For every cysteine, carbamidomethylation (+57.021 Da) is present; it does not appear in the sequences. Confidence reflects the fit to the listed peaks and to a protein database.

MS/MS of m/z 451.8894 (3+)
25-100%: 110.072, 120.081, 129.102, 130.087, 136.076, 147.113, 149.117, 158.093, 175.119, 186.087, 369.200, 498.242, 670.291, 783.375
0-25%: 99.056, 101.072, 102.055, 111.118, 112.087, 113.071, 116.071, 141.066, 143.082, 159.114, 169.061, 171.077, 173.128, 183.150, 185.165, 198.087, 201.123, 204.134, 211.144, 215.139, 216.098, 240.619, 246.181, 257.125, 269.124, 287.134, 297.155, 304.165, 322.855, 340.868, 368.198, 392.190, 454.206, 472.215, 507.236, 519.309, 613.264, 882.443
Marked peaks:
175.119 → y1 +R
369.200 → y3 +GH
498.242 → y4 +E
613.264 → y5 +D
670.291 → y6 +G
783.375 → y7 +I
392.190 → y7(2+)
882.443 → y8 +V
186.087 → b2 +NA
257.125 → b3 +A
472.215 → b5 +NT
240.619 → y4-H2O(2+)
169.061 → b2-NH3
454.206 → b5-H2O
158.093 → a2
143.082 → AA internal
173.128 → TV-CO internal
198.087 → NT-H2O internal
201.123 → TV internal
216.098 → NT internal
269.124 → ANT-H2O internal
287.134 → ANT internal
102.055 → immonium E
110.072 → immonium H
112.087 → immonium R-NH3
Proposed sequence: NAANTVIGDEGHR (0.99)
Mass error: +2.3 ppm | Matched intensity: 62% | Precursor neutral mass: 1352.646 Da | Order not shown by the fragments: N1-A2, N4-T5, G11-H12

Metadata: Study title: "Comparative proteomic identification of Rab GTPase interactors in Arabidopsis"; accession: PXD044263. Sample from Arabidopsis thaliana. The proteins underwent trypsin digestion. The experiment used Q Exactive as its mass spectrometer.